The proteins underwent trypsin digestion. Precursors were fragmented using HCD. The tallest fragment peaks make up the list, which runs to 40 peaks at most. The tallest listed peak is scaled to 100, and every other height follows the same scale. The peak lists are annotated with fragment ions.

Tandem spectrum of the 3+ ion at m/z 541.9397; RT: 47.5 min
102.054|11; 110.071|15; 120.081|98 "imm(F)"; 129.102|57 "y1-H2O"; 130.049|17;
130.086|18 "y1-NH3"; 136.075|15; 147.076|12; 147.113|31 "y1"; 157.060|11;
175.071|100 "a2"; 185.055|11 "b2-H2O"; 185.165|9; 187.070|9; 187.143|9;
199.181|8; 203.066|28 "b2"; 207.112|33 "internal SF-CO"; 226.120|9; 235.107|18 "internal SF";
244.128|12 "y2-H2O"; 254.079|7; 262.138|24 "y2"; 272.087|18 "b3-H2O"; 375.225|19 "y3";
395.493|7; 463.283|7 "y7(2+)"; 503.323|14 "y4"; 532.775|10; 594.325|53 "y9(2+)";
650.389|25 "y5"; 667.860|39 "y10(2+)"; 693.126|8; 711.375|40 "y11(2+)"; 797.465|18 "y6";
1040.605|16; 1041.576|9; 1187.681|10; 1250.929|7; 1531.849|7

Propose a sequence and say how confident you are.
#1 DSSFFDKFFKLDK - almost certain

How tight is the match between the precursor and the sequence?
By calculation the m/z is 541.9400, which means an error of -0.5 ppm.